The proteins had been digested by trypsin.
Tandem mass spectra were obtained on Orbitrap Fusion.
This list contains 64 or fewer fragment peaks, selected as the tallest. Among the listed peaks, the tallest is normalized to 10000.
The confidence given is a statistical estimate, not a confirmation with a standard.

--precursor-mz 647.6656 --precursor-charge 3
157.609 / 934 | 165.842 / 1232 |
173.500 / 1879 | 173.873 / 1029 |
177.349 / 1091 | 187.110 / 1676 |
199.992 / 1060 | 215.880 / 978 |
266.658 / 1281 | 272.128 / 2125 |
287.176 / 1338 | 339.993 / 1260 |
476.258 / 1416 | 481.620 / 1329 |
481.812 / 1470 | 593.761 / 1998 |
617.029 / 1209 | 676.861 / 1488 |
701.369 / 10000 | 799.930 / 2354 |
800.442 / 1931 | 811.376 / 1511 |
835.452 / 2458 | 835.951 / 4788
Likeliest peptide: GDVAFVK(+58.01)HQTVPQNTGGK
Conf.: less likely
Not ruled out: none in contention
Annotation: 187.110 [y2-NH3] | 272.128 [b3] | 476.258 [y5] | 676.861 [y12++] | 701.369 [y7] | 799.930 [y14++] | 800.442 [y8] | 835.452 [y15++] | 835.951 [y15++ M+1]